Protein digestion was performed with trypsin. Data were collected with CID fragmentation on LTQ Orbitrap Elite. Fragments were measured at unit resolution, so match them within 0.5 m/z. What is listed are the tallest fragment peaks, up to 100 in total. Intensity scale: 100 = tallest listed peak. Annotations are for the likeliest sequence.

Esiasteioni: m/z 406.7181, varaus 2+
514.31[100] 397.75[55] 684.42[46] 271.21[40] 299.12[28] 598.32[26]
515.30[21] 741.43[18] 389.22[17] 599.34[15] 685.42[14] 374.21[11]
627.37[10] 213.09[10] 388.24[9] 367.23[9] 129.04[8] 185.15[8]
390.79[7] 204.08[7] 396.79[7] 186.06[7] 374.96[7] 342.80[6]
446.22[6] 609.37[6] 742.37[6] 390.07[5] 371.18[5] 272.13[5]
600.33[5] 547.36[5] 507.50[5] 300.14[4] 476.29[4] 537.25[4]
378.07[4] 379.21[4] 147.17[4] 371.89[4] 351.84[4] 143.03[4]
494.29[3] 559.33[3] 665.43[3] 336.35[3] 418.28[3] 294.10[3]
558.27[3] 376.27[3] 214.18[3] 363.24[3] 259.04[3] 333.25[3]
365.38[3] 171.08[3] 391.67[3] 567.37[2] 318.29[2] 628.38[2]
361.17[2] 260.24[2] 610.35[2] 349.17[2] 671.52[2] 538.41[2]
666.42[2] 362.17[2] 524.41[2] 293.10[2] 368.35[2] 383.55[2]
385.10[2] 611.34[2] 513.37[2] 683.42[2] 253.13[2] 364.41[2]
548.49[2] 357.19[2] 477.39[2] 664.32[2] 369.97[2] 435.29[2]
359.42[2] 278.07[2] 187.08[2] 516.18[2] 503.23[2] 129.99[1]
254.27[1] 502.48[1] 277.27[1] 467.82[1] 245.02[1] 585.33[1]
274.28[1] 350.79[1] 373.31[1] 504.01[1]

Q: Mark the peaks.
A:
mz,ion
147.17,y1
204.08,y2
367.23,y3
514.31,y4
627.37,y5
684.42,y6
741.43,y7
129.04,b2
299.12,b4
446.22,b5
349.17,y3-18
271.21,a4
397.75,prec-18^2+
368.35,y3 iso1
515.30,y4 iso1
628.38,y5 iso1
685.42,y6 iso1
742.37,y7 iso1

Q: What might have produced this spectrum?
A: AGGIFYGK
Match confidence: 99%